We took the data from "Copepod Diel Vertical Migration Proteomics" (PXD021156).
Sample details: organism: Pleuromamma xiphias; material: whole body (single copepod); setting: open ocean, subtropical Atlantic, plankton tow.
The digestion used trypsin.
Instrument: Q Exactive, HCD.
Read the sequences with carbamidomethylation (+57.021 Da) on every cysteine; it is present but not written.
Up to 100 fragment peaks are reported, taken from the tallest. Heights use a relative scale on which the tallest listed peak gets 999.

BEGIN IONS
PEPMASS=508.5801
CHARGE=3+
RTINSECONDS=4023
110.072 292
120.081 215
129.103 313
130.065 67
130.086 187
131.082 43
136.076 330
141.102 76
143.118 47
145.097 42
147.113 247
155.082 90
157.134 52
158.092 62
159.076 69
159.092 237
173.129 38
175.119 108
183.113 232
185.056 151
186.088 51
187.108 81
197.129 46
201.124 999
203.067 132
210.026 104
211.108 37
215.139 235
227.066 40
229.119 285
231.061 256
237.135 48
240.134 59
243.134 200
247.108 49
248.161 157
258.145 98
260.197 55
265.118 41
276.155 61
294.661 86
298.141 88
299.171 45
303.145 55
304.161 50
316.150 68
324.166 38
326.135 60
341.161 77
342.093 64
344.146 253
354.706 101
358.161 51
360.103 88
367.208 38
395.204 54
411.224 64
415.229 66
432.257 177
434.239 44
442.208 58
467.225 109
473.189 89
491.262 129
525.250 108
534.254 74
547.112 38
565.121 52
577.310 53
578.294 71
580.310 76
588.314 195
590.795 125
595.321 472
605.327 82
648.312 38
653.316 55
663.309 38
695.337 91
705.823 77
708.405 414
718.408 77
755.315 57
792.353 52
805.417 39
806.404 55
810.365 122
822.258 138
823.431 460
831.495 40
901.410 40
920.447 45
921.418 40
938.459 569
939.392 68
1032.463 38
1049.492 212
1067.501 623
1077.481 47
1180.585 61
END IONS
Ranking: {"IDDIEDDIYREK": "99%"}
Modifications: none; Elemental formula: C65H102N16O26; Calculated monoisotopic mass: 1522.7151 Da; Mass error: +2.2 ppm; Intensity explained: 62%; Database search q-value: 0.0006; Observed mass: 1522.718 Da; Residues whose order the peaks leave open: none
Fragment assignments: [(147.11, "y1"), (276.16, "y2"), (432.26, "y3"), (595.32, "y4"), (708.41, "y5"), (354.71, "y5^2"), (823.43, "y6"), (938.46, "y7"), (1067.50, "y8"), (534.25, "y8^2"), (1180.59, "y9"), (590.80, "y9^2"), (648.31, "y10^2"), (705.82, "y11^2"), (229.12, "b2"), (344.15, "b3"), (129.10, "y1-18"), (130.09, "y1-17"), (258.15, "y2-18"), (415.23, "y3-17"), (577.31, "y4-18"), (578.29, "y4-17"), (805.42, "y6-18"), (806.40, "y6-17"), (920.45, "y7-18"), (1049.49, "y8-18"), (525.25, "y8-18^2"), (211.11, "b2-18"), (326.14, "b3-18"), (201.12, "a2"), (316.15, "a3"), (203.07, "DD-28 internal"), (215.14, "IE-28 internal"), (231.06, "DD internal"), (243.13, "IE internal"), (342.09, "EDD-18 internal"), (358.16, "DIE internal"), (360.10, "EDD internal"), (473.19, "DDIE internal"), (136.08, "immonium Y")]